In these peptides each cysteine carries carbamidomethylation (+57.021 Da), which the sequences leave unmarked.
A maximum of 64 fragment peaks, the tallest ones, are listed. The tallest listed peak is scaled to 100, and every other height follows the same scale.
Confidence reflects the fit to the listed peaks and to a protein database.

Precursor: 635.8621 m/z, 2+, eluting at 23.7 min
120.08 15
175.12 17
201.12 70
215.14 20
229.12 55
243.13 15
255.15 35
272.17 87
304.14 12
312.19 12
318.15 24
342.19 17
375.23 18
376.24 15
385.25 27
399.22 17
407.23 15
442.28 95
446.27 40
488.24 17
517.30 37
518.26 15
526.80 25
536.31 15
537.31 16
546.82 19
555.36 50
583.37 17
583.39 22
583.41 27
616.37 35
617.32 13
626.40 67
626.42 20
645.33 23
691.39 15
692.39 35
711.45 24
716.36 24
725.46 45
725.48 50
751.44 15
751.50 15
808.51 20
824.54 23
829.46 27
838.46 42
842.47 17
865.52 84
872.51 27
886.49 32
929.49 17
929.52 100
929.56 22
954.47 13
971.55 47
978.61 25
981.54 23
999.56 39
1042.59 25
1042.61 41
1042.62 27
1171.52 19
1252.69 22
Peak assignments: y1 = 175.12, a2 = 201.12, b2 = 229.12, y2-NH3 = 255.15, y2 = 272.17, int IGM[+15.9949] = 318.15, y3 = 385.25, b4 = 399.22, y4 = 442.28, y5 = 555.36, y6 = 626.40, b6 = 645.33, b7 = 716.36, y7 = 725.48, y8-CH4SO = 808.51, b8 = 829.46, y8 = 872.51, b9 = 886.49, y9 = 929.52, y10-CH4SO = 978.61, b10-H2O = 981.54, b10 = 999.56, y10 = 1042.61
Suggested sequence: DIIGM[+15.9949]VALGLPR, secure, 99%
Mods: oxidation on M5
Calculated monoisotopic mass: 1269.7115 Da
Precursor error: -1.5 ppm
Explained intensity: 50%
Bond coverage: 10 of 11
Neutral mass: 1269.710 Da
Residues the ladder does not order: D1-I2

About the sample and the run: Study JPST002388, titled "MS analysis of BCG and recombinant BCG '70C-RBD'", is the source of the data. The sample: organism: Mycobacterium bovis BCG; medium: Sauton medium; extract: SDS-PAGE gel band, in-gel trypsin digest. Digestion of the proteins employed trypsin. Acquisition was done on TripleTOF 5600.